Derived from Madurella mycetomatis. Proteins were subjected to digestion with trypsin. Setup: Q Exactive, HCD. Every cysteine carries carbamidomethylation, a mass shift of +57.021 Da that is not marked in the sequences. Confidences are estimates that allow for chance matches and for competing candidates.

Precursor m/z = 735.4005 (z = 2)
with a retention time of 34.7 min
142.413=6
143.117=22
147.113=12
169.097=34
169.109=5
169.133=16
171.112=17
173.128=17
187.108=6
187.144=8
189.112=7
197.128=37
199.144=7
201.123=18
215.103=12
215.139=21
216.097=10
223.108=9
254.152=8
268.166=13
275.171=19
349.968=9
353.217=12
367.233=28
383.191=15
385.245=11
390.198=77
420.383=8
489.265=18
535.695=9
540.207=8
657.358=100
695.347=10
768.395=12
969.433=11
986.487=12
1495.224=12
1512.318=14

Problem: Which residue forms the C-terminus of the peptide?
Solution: Lysine (K).

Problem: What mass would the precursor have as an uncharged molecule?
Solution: From (m/z − 1.00728) × 2 we get 1468.786 Da.

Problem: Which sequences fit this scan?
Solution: GLITVNSQPAVN[Deamidated]GAK
ID confidence: 0.99

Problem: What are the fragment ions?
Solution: 143.117 (a2); 147.113 (y1); 169.097 (internal PA); 171.112 (b2); 187.108 (internal VN[Deamidated]-CO); 187.144 (internal IT-CO); 197.128 (internal IT-H2O); 201.123 (y2-NH3); 215.103 (internal VN[Deamidated]); 215.139 (internal IT); 216.097 (internal SQ); 268.166 (internal PAV); 275.171 (y3); 367.233 (b4-H2O); 383.191 (internal PAVN[Deamidated]); 385.245 (b4); 390.198 (y4); 489.265 (y5); 657.358 (y7); 986.487 (y10)

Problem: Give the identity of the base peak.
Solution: The peak at m/z 657.358 belongs to y7, i.e. the last 7 residues (PAVNGAK), charge 1+.

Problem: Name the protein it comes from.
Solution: Methylenetetrahydrofolate reductase 1 (MMYC01_204394, A0A175W7M4), residues 425 to 439.

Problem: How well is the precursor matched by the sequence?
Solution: That is an error of -1.4 ppm, since the calculated m/z is 735.4016.